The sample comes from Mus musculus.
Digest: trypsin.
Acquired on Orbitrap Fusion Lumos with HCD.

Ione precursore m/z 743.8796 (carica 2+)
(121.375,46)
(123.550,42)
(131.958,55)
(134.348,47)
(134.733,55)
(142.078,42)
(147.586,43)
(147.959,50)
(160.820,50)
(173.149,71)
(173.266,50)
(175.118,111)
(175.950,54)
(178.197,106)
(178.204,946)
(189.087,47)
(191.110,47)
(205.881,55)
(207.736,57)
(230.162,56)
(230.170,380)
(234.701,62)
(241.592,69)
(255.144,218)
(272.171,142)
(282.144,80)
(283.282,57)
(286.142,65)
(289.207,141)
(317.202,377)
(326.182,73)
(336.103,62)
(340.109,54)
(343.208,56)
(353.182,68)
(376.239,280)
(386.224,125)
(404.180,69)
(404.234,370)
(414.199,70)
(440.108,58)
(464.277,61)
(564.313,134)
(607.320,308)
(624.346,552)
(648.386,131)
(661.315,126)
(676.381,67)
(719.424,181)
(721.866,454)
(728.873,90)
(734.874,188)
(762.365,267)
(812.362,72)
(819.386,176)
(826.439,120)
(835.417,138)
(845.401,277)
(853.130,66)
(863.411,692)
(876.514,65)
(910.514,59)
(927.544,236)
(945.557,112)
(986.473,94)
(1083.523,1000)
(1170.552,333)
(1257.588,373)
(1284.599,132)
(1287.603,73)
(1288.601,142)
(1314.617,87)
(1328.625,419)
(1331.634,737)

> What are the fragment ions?
y1 175.118
y2 272.171
y3 343.208
y6 624.346
y8 826.439
y9 986.473
y10 1083.523
y11 1170.552
b1 317.202
b2 404.234
b4 661.315
b5 762.365
b6 863.411
y2-NH3 255.144
y3-NH3 326.182
y6-NH3 607.320
b2-H2O 386.224
b6-H2O 845.401
a1 289.207
a2 376.239
a6 835.417
precursor-H2O^2 734.874
internal PPS 282.144
internal PPSA 353.182
intact tag 230.170

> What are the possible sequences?
(+229.16)-SSPC(+57.02)TTPPSAPR (very strong)

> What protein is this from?
Ephrin type-B receptor 4 (Ephb4, P54761), residues 317 to 328.

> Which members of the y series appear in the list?
y1, y2, y3, y6, y8, y9, y10 and y11.

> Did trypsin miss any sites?
Missed cleavages: none.